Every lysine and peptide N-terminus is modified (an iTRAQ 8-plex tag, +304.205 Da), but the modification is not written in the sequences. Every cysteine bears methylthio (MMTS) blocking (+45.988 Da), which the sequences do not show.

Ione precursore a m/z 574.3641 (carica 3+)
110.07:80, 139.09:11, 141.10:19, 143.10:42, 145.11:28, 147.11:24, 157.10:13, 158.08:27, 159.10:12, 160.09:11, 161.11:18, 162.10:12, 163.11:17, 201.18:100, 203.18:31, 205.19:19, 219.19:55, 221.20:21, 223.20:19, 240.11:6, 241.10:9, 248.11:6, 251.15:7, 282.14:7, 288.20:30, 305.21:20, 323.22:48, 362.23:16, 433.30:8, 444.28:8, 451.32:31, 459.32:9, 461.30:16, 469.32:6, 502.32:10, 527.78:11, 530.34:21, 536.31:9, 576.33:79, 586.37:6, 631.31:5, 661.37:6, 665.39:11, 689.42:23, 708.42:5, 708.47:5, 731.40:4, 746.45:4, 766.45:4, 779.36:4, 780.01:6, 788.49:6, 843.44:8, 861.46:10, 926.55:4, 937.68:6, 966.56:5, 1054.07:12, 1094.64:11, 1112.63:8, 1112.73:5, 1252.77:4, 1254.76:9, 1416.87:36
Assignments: y1 +K (451.32), b1 +G (362.23), b2 +V (461.30), b3 +D (576.33), b4 +L (689.42), b9-18 (1252.77), tag ion (305.21)
Top candidate: GVDLLQNLIK - 95%
Modifications: only the fixed ones | Molecular formula: C64[13C]14H137N19[15N]2O21 | Error: -0.2 ppm | Observed mass: 1720.070 Da

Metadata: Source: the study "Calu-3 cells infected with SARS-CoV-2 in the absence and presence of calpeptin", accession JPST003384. Species sampled: Homo sapiens. Experimental condition: strain: Calu-3; material: cells. Protein cleavage by trypsin. Instrument for these spectra: TripleTOF 5600.